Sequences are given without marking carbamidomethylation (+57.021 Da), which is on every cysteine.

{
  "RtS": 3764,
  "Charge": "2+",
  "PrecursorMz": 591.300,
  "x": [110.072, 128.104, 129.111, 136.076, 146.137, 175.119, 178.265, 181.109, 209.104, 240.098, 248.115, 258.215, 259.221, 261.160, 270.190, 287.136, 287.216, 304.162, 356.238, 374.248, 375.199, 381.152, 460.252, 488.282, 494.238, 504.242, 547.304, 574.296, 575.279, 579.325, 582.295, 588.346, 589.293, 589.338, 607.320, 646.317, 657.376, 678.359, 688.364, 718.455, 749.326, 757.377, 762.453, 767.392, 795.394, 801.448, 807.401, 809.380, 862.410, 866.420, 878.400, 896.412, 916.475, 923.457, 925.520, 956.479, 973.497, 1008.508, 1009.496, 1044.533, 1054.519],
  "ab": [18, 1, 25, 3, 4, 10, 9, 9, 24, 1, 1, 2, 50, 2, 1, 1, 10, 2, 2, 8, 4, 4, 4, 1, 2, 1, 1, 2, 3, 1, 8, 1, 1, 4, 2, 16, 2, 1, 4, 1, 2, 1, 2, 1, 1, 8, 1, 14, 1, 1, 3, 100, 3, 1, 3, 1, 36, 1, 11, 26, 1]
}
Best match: HAGDLLAEAER 0.99
Elemental formula: C49H80N16O18; Intensity explained: 37%; Backbone bonds with an ion: 10 of 10; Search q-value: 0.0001; Protein: Chromosome partition protein Smc (smc, Q2KBH5); Protein positions: 849-859; Observed mass: 1180.585 Da; Residues the ladder does not order: none
Fragment assignments:
- imm H, 110.072
- y1, 175.119
- a2, 181.109
- b2, 209.104
- b3-H2O, 248.115
- y2-NH3, 287.136
- y2, 304.162
- y3, 375.199
- b4, 381.152
- b5, 494.238
- y4, 504.242
- y5, 575.279
- a6, 579.325
- parent-H2O²⁺, 582.295
- b6, 607.320
- b7, 678.359
- y6, 688.364
- y7, 801.448
- b8, 807.401
- y8, 916.475
- y9-NH3, 956.479
- y9, 973.497
- y10, 1044.533

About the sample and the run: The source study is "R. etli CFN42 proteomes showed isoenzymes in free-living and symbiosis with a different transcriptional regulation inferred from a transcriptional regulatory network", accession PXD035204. This one is from Rhizobium etli CFN 42. Sample conditions: strain: CFN42; material: free-living cells; setting: free-living culture; time: 6 h growth; medium: minimal medium with ammonium chloride and succinate. Protein digestion was performed with trypsin. Instrument: LTQ, HCD.